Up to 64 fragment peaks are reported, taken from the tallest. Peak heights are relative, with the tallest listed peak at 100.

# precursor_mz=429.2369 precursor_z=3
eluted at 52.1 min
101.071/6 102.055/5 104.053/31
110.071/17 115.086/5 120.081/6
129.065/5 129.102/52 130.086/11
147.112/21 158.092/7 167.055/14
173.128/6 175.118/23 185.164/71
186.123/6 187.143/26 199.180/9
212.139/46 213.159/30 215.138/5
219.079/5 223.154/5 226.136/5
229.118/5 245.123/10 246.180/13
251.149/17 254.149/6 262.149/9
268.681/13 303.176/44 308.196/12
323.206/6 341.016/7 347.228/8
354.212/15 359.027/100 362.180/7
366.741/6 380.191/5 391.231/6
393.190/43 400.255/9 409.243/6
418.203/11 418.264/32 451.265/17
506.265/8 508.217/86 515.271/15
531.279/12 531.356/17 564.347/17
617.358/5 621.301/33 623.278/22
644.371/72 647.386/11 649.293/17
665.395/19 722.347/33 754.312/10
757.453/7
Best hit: AGKPPITIDMSR, 99%
Modifications: none | Monoisotopic mass: 1284.6860 Da | Precursor error: +2.2 ppm | Matched intensity: 35% | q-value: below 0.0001 | From protein: Pre-mRNA-splicing factor SPF27 (AXG93_1616s1040, A0A176WSW6) | Species: Marchantia polymorpha | Measured neutral mass: 1284.689 Da | Residues whose order the peaks leave open: A1-G2
Ion assignments: 101.071: a2, 104.053: Imm-M, 120.081: b3-H2O^2, 129.065: b2, 158.092: y1-NH3, 175.118: y1, 226.136: b5^2, 245.123: y2-NH3, 262.149: y2, 308.196: internal PPI, 323.206: internal KPP, 354.212: b4, 393.190: y3, 409.243: internal PPIT, 451.265: b5, 506.265: y9-H2O^2, 508.217: y4, 515.271: y9^2, 564.347: b6, 621.301: y5, 647.386: b7-H2O, 665.395: b7, 722.347: y6
Likely co-fragmented peptide: HLEENMLATVK, 3+, precursor 428.89. Ions: 147.112: y1, 246.180: y2, 251.149: b2, 347.228: y3, 380.191: b3, 418.264: y4, 623.278: b5, 754.312: b6

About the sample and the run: Organism of origin: Marchantia polymorpha. Sample conditions: run type: fraction series; material: thallus with rhizoids; pooled conditions: Tak-1, Tak-2, Mpfer-1, Mpmri-1; extract: strong cation exchange fractionation; fraction: SCX fraction 8. Proteins were cut into peptides with trypsin. The mass spectrometer used was Q Exactive Plus, with HCD as the fragmentation method.